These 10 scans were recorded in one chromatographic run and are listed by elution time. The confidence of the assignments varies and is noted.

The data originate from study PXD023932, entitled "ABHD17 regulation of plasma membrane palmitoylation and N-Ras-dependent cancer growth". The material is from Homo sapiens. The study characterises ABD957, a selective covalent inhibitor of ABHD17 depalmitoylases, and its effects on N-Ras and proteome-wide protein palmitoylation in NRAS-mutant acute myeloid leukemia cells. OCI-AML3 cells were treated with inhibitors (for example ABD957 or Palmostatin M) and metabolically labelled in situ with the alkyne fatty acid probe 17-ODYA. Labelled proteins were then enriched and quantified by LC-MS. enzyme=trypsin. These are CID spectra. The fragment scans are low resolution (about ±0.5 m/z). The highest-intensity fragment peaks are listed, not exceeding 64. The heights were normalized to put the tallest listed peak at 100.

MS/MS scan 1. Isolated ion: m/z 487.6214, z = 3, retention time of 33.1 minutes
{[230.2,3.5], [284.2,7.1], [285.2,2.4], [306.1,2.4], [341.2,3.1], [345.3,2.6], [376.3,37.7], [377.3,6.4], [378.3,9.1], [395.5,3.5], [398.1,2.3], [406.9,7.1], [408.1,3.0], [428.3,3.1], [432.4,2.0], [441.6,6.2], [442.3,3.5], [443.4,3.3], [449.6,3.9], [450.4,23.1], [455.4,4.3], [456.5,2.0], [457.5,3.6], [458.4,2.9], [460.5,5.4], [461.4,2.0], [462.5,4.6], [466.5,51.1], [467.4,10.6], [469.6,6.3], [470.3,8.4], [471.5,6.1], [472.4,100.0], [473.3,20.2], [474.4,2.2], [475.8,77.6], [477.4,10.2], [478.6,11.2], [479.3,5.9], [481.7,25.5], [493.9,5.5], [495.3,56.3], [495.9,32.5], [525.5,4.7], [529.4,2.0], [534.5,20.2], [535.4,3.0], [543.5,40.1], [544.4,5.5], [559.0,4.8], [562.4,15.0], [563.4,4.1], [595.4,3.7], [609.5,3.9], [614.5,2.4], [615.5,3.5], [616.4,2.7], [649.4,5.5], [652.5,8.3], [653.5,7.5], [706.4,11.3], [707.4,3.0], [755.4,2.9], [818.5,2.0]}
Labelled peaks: 376.3 y1; 562.4 y3; 649.4 y4; 706.4 y5; 495.3 y8^2; 472.4 b2; 755.4 b5; 378.3 b5^2; 450.4 b7^2; 493.9 b8^2; 543.5 b9^2; 534.5 b9-H2O^2; 481.7 precursor-H2O^3; 377.3 y1 isotope; 473.3 b2 isotope; 563.4 y3 isotope; 707.4 y5 isotope
Sequence: NK[TMT6plex]PGEGSSVK[TMT6plex] 99%
Mass error: +1.6 ppm
Matched intensity: 52%
Source protein: A-kinase anchor protein 7 isoforms alpha and beta (AKAP7, O43687)
Location: 79-88
Stretches of unproven order: N1-K2, P3-E5

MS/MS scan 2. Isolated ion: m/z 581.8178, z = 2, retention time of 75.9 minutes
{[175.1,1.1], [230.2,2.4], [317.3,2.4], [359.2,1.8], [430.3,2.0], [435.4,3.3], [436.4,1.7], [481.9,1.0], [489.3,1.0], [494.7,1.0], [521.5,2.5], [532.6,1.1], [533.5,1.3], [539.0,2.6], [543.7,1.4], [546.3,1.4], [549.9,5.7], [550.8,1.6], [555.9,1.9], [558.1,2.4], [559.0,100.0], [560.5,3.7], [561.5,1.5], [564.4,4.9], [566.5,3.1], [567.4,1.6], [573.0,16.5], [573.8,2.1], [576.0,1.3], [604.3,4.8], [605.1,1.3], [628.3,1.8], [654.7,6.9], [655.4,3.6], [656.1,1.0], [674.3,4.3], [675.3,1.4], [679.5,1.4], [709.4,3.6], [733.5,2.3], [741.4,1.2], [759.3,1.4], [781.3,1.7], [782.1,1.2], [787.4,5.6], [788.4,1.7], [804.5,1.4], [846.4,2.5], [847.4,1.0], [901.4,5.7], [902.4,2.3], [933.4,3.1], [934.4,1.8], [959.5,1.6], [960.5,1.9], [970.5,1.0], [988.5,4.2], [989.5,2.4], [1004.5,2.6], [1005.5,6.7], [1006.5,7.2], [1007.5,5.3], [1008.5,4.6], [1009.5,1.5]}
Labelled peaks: 604.3 y5; 733.5 y6; 846.4 y7; 317.3 b1; 430.3 b2; 674.3 b4; 787.4 b5; 901.4 b6; 988.5 b7; 573.0 precursor-H2O^2; 605.1 y5 isotope; 675.3 b4 isotope; 788.4 b5 isotope; 847.4 y7 isotope; 902.4 b6 isotope; 989.5 b7 isotope
Sequence: [TMT6plex]-SLES[Formyl]INSR 90%
Mass error: +1.5 ppm
Matched intensity: 22%
Source protein: Large ribosomal subunit protein eL30 (RPL30, P62888)
Location: 10-17
Stretches of unproven order: none

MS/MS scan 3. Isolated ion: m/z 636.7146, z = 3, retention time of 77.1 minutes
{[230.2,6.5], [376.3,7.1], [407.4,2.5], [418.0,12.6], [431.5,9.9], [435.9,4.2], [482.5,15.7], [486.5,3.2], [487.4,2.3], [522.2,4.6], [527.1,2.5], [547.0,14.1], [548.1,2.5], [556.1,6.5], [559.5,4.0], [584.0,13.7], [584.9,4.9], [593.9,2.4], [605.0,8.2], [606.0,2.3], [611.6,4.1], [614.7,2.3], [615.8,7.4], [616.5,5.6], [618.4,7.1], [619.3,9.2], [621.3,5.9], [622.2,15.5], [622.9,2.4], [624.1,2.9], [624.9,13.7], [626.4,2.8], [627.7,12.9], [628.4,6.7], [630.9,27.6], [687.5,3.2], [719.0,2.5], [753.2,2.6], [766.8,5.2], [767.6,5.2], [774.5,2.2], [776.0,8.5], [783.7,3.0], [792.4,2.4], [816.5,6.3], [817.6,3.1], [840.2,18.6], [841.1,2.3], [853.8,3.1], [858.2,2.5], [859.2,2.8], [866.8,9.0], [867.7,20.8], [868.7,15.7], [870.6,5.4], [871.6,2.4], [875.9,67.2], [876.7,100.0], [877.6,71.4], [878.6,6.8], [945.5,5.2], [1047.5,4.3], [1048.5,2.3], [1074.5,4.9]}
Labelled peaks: 376.3 y1; 418.0 y3^2; 482.5 y4^2; 547.0 y5^2; 611.6 y6^2; 776.0 y9^2; 687.5 b4; 816.5 b5; 945.5 b6; 1074.5 b7; 630.9 precursor-H2O^3
Sequence: K[TMT6plex]EVTEEEK[TMT6plex]TK[TMT6plex] 70% / [TMT6plex]-KEVTEEEK[TMT6plex]TK[TMT6plex] 15%
The doubt is over which residue is modified.
Source protein: Histone deacetylase 1 (HDAC1, Q13547)
Location: 457-466

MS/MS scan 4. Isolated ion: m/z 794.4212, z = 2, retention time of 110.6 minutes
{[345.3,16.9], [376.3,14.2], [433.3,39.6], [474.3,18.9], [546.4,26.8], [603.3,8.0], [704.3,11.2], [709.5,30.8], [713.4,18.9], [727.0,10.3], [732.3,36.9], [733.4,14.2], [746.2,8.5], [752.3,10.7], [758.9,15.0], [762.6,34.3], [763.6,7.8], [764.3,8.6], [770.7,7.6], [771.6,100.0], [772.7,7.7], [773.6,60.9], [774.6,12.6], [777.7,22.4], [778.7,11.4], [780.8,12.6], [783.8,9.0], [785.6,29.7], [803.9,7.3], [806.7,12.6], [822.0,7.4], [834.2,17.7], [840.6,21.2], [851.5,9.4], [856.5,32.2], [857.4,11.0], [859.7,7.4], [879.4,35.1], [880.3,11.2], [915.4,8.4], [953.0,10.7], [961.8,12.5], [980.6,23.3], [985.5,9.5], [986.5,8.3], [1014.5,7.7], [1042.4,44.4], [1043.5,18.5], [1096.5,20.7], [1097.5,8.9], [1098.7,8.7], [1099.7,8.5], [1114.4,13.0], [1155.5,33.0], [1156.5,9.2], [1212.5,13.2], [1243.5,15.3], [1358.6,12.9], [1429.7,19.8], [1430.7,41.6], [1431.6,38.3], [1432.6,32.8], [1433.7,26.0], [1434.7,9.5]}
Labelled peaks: 376.3 y1; 433.3 y2; 546.4 y3; 709.5 y4; 856.5 y5; 985.5 y6; 1243.5 y8; 345.3 b1; 474.3 b2; 603.3 b3; 732.3 b4; 879.4 b5; 1042.4 b6; 1155.5 b7; 1212.5 b8; 704.3 a4; 1014.5 a6; 785.6 precursor-H2O^2; 733.4 b4 isotope; 857.4 y5 isotope; 880.3 b5 isotope; 1043.5 b6 isotope; 1156.5 b7 isotope
Sequence: [TMT6plex]-DET[Formyl]EFYLGK[TMT6plex] 90%
Mass error: +2.8 ppm
Matched intensity: 40%
Source protein: Large ribosomal subunit protein eL33 (RPL35A, P18077)
Location: 37-45
Stretches of unproven order: none

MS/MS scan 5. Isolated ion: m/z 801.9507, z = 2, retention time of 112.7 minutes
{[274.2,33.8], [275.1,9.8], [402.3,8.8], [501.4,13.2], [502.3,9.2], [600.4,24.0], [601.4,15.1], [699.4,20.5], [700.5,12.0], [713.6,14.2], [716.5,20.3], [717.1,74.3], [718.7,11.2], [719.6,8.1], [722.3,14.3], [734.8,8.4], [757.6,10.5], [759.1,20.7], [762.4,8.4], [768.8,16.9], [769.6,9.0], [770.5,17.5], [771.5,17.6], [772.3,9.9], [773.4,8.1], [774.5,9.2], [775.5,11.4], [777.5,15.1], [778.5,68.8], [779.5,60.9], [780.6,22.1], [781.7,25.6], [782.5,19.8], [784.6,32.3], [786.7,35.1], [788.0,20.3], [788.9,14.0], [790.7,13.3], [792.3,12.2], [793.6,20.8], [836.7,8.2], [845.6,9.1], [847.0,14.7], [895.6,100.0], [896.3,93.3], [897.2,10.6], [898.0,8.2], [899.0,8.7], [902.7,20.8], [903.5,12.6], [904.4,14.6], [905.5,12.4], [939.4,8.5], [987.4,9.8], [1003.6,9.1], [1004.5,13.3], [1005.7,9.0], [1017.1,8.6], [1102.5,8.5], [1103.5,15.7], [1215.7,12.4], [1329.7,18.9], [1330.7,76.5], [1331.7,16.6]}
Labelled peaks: 274.2 y2; 904.4 y8; 1003.6 y9; 1102.5 y10; 402.3 b2; 501.4 b3; 600.4 b4; 699.4 b5; 1329.7 b11; 700.5 b5 isotope
Sequence: [TMT6plex]-TAVVVGT[Formyl]ITDDVR 30% / [TMT6plex]-TAVVVGTIT[Formyl]DDVR 10%
The doubt is over which residue is modified.

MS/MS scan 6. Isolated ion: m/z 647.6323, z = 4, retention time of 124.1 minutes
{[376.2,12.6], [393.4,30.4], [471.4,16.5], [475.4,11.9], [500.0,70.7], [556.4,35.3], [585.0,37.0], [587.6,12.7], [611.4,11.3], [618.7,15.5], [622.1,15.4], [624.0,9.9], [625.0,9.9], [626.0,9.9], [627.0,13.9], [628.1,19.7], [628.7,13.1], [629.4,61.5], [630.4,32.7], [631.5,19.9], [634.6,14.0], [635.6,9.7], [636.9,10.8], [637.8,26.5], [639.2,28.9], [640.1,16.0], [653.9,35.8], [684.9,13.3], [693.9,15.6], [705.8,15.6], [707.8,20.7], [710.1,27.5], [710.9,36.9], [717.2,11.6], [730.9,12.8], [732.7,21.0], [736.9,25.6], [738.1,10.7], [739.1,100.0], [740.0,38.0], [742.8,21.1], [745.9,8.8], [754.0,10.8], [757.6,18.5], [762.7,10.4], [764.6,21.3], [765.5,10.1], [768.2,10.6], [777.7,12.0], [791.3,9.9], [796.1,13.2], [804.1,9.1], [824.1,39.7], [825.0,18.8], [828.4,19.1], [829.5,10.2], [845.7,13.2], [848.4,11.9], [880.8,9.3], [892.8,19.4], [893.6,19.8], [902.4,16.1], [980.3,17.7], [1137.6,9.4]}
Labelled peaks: 376.2 y1; 475.4 y2; 629.4 y4; 393.4 y5^2; 739.1 y11^2; 824.1 y13^2; 880.8 y14^2; 828.4 b6; 556.4 b9^2; 585.0 b10^2; 730.9 b12^2; 845.7 b14^2; 630.4 y4 isotope; 829.5 b6 isotope
Sequence: [TMT6plex]-VNNASLIGLGYT[Formyl]QTLRPGVK[TMT6plex] 45% / [TMT6plex]-VNNASLIGLGYTQT[Formyl]LRPGVK[TMT6plex] 40%
The doubt is over which residue is modified.
Source protein: Non-selective voltage-gated ion channel VDAC3 (VDAC3, Q9Y277)
Location: 237-256

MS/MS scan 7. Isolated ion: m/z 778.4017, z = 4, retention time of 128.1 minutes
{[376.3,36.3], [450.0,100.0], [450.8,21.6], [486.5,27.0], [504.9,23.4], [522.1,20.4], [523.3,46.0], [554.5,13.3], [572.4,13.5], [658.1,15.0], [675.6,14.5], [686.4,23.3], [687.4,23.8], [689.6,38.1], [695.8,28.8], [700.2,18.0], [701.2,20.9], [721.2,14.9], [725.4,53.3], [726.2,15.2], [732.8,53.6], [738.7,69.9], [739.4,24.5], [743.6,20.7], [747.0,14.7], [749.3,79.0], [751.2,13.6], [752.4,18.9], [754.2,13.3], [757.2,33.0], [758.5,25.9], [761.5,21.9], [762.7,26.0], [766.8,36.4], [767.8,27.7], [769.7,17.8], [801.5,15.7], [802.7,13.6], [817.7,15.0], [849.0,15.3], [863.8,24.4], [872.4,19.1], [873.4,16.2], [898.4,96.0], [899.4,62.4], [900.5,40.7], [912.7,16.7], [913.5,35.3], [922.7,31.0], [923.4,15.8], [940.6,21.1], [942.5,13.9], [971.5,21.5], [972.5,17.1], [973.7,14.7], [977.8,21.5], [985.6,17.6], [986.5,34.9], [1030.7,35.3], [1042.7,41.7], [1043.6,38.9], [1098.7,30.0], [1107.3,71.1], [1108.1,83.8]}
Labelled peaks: 376.3 y1; 523.3 y2; 686.4 y3; 801.5 y4; 898.4 y5; 450.0 y5^2; 701.2 b5; 758.5 b6; 872.4 b7; 971.5 b8; 757.2 b13^2; 1107.3 b19^2; 1042.7 b18^2 or b9; 899.4 y5 isotope; 972.5 b8 isotope
Sequence: [TMT6plex]-IEGGN[Deamidated]GNVATQQNSLEQLEPDYFK[TMT6plex] 85%
Mass error: +5.4 ppm
Matched intensity: 32%
Source protein: Receptor-binding cancer antigen expressed on SiSo cells (EBAG9, O00559)
Location: 73-96
Stretches of unproven order: I1-N5, A9-N13, S14-E19

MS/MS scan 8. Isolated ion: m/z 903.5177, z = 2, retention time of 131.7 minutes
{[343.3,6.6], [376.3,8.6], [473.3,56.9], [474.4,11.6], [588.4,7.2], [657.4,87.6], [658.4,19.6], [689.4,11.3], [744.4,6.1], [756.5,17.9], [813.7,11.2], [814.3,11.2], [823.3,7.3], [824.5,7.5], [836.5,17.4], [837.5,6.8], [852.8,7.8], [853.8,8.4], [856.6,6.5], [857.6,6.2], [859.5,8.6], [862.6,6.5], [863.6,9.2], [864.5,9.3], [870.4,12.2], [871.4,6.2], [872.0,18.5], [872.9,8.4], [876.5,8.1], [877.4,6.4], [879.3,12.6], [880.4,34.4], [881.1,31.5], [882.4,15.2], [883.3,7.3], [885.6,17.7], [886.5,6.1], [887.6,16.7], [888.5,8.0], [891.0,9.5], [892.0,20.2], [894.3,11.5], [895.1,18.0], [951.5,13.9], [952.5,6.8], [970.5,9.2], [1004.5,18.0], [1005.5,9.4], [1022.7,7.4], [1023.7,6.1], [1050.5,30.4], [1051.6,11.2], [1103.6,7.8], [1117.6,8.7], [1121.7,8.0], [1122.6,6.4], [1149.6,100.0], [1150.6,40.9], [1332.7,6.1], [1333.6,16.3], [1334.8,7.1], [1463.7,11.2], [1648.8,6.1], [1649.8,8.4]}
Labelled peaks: 376.3 y1; 473.3 y2; 657.4 y4; 756.5 y5; 970.5 y7; 1117.6 y8; 1332.7 y10; 1463.7 y11; 343.3 b1; 588.4 b3; 689.4 b4; 836.5 b5; 951.5 b6; 1050.5 b7; 1149.6 b8; 1333.6 b10; 894.3 precursor-H2O^2; 658.4 y4 isotope; 1051.6 b7 isotope; 1150.6 b8 isotope; 1334.8 b10 isotope
Sequence: [TMT6plex]-IMNTFS[Formyl]VVPSPK[TMT6plex] 90%
Mass error: +2.5 ppm
Matched intensity: 52%
Stretches of unproven order: P9-S10

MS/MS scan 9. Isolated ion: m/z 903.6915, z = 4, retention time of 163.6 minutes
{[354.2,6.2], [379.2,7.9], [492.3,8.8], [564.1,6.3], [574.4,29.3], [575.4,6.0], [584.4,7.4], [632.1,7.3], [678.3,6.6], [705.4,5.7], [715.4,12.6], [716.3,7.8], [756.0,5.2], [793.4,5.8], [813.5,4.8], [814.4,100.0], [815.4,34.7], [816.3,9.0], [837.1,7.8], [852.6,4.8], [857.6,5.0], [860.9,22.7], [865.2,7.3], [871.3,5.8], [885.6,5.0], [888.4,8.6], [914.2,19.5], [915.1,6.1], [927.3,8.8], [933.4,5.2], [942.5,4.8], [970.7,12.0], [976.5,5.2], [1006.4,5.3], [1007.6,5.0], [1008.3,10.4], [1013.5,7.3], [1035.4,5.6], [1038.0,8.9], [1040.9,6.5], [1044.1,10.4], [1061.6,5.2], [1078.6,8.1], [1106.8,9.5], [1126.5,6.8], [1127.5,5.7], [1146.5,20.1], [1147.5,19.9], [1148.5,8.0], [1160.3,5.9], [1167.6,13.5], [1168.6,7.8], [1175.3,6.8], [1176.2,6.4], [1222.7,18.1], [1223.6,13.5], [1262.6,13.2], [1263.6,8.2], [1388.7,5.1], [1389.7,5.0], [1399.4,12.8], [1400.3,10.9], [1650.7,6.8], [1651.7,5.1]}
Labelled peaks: 379.2 y3; 492.3 y4; 678.3 y6; 793.4 y7; 574.4 y10^2; 1262.6 y11; 705.4 y12^2; 715.4 b4; 814.4 b5; 1167.6 b8; 914.2 b14^2; 815.4 b5 isotope; 1168.6 b8 isotope; 1263.6 y11 isotope
Sequence: [TMT6plex]-DIEQVPQQPTYVQ[Deamidated]ALFDFDPQEDGELGFR 20% / [TMT6plex]-DIEQVPQ[Deamidated]QPTYVQALFDFDPQEDGELGFR 15% / [TMT6plex]-DIEQVPQQPTYVQALFDFDPQ[Deamidated]EDGELGFR 15% / [TMT6plex]-DIEQ[Deamidated]VPQQPTYVQALFDFDPQEDGELGFR 10%
The doubt is over which residue is modified.

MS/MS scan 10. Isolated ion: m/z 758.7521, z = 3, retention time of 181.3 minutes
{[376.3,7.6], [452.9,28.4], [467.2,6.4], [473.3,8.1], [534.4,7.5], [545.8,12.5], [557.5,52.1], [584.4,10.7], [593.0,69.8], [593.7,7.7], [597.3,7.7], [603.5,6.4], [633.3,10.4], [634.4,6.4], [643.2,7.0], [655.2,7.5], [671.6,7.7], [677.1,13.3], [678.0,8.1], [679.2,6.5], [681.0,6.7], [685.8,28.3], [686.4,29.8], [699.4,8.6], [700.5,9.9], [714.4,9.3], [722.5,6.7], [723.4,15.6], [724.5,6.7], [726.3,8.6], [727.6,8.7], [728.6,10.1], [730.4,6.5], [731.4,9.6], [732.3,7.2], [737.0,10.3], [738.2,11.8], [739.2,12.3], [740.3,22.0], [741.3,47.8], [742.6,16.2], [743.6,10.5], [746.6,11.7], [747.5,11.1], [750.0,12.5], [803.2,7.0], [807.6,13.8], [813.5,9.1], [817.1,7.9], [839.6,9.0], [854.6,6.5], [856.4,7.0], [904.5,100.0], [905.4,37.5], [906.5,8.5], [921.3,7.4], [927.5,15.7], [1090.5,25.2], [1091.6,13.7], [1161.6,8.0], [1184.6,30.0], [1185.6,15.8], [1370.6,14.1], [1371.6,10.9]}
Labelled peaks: 597.3 y5; 807.6 y7; 904.5 y8; 452.9 y8^2; 1090.5 y9; 545.8 y9^2; 1161.6 y10; 731.4 y12^2; 700.5 b5; 813.5 b6; 927.5 b7; 557.5 b8^2; 1184.6 b9; 593.0 b9^2; 1370.6 b10; 685.8 b10^2; 839.6 b13^2; 677.1 b10-H2O^2; 905.4 y8 isotope; 1091.6 y9 isotope; 1185.6 b9 isotope; 1371.6 b10 isotope
Sequence: [TMT6plex]-TGQLALNWAWPPIFFGAR 90%
Mass error: +1.4 ppm
Matched intensity: 55%
Source protein: Translocator protein (TSPO, P30536)
Location: 86-103
Stretches of unproven order: T1-A5, P12-I13, F14-R18